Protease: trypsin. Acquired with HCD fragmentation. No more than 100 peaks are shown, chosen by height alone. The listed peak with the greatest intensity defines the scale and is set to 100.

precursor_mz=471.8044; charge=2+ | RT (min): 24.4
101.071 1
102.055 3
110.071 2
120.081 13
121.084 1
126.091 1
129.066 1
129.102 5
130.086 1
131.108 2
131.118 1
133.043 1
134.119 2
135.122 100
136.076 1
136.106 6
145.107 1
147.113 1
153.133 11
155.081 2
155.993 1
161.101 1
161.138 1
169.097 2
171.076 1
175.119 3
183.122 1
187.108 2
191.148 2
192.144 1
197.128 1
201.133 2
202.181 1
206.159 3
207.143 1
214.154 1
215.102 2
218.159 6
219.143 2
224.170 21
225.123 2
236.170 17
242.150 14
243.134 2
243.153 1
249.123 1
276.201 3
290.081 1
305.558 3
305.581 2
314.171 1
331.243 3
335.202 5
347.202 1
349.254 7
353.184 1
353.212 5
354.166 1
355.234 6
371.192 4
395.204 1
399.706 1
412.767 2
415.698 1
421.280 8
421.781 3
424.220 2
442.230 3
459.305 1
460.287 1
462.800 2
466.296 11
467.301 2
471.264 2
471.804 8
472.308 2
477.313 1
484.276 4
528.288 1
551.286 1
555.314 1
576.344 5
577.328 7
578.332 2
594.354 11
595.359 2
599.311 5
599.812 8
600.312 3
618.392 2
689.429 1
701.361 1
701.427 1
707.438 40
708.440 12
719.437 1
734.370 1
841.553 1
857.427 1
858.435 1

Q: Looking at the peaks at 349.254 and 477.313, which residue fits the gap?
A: Measured gap 128.059 versus residue mass 128.059: a match to glutamine (Q).

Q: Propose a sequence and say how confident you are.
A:
  TK(+6.02)IQLEAK(+6.02), confident, 99%

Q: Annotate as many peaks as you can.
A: y1-H2O at 135.12; y6 at 707.44; y2 at 224.17; b2 at 236.17; int IQ at 242.15; y6 iso1 at 708.44; y5 at 594.35; y4 at 466.30; y1 at 153.13; prec++ at 471.80; y7++ at 421.28; b3 at 349.25; y5-NH3 at 577.33; b2-H2O at 218.16; y1-NH3 at 136.11; int IQL at 355.23; y3 at 353.21; y5-H2O at 576.34; y3-H2O at 335.20; int QLE at 371.19; int IQLE at 484.28; b3-H2O at 331.24; y7++ iso1 at 421.78; y2-H2O at 206.16; immonium E at 102.06; int QLEA at 442.23; prec++ iso1 at 472.31; int LE-H2O at 225.12; b2-NH3 at 219.14; y4 iso1 at 467.30; int LE at 243.13; y5 iso1 at 595.36; y5-NH3 iso1 at 578.33; prec-H2O++ at 462.80; y7-NH3++ at 412.77; int LEA at 314.17; y2-NH3 at 207.14; b4 at 477.31; y7 at 841.55; b4-NH3 at 460.29; int IQ iso1 at 243.15; y6-H2O at 689.43; int IQ-CO at 214.15; immonium Q at 101.07; b6 at 719.44; b4-H2O at 459.31; b6-H2O at 701.43; int QLE-H2O at 353.18